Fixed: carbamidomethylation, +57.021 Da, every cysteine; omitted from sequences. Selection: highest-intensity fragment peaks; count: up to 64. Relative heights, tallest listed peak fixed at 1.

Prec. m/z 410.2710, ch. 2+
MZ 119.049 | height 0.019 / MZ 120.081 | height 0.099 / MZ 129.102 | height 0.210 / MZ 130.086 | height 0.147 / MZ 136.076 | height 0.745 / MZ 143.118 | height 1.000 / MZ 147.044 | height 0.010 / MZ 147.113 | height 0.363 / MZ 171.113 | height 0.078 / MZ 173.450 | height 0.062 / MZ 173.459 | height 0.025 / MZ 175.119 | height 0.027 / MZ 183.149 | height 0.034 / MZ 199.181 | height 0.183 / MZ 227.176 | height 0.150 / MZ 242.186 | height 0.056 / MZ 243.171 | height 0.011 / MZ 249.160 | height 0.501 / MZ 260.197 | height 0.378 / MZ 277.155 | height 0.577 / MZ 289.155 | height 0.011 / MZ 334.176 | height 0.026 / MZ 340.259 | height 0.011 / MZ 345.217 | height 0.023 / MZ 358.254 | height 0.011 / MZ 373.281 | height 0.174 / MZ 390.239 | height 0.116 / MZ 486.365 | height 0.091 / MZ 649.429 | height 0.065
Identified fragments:
  147.113 y1+
  260.197 y2+
  373.281 y3+
  486.365 y4+
  649.429 y5+
  171.113 b2+
  334.176 b3+
  129.102 y1-H2O+
  130.086 y1-NH3+
  242.186 y2-H2O+
  243.171 y2-NH3+
  143.118 a2+
  199.181 internal II-CO
  227.176 internal II
  249.160 internal LY-CO
  277.155 internal LY
  340.259 internal IIL
  390.239 internal LYI
  136.076 immonium Y
Rank 1: GLYIILK
Posterior probability: 0.99
Could also be: none close
Modified residues: none; Molecular formula: C41H70N8O9; Monoisotopic mass: 818.5266 Da; Mass error: +1.1 ppm; Share of listed intensity explained: 94%; Backbone bonds with an ion: 5 of 6; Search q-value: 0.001; Source protein: Cyclic nucleotide-binding domain protein (HMPREF0397_1758, D5REX3); Protein's organism: Fusobacterium nucleatum; Precursor neutral mass: 818.527 Da

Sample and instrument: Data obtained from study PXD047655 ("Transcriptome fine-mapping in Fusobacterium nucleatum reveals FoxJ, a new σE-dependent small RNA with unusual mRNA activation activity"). The sample was taken from Fusobacterium nucleatum subsp. nucleatum ATCC 23726. Sample conditions: strain: ATCC 23726; material: cells; genome: NZ_CP028109.1. Proteins were digested with trypsin. Data were collected with HCD fragmentation on Orbitrap Fusion.